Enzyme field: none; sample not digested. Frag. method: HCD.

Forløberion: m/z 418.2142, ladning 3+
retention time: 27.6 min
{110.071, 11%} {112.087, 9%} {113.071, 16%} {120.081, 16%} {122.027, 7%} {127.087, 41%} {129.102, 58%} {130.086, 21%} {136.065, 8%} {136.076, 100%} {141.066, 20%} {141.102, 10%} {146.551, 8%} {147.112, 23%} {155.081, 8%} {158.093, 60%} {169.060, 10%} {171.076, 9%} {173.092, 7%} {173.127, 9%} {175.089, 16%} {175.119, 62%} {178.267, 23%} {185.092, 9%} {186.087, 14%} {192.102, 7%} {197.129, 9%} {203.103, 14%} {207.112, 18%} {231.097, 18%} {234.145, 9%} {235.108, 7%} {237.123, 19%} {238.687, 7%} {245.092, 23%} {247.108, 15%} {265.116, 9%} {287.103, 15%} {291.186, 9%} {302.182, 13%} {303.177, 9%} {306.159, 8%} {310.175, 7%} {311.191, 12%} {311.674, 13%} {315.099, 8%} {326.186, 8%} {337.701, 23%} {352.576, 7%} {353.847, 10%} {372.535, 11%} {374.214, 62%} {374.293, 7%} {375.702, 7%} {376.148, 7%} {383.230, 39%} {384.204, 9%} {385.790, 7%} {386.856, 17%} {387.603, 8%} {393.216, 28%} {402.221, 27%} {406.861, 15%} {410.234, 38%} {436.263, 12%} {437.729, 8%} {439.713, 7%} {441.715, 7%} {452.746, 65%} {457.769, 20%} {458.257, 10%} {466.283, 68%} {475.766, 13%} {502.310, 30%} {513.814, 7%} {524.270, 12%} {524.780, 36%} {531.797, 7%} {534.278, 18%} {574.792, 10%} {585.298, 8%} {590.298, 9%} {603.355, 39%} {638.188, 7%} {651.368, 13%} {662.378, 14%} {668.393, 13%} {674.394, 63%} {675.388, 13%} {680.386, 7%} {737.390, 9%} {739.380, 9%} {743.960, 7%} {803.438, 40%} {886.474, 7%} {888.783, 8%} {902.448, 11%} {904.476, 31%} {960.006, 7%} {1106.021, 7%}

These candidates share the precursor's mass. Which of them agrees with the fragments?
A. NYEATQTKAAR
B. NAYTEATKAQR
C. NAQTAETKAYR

Answer: B, NAYTEATKAQR.

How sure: 0.99
Ion assignments: 175.119 y1, 303.177 y2, 374.214 y3, 502.310 y4, 603.355 y5, 302.182 y5 2+, 674.394 y6, 337.701 y6 2+, 803.438 y7, 402.221 y7 2+, 904.476 y8, 452.746 y8 2+, 534.278 y9 2+, 186.087 b2, 393.216 y7-H2O 2+, 886.474 y8-H2O, 169.060 b2-NH3, 158.093 a2, 112.087 Imm-R-NH3, 136.076 Imm-Y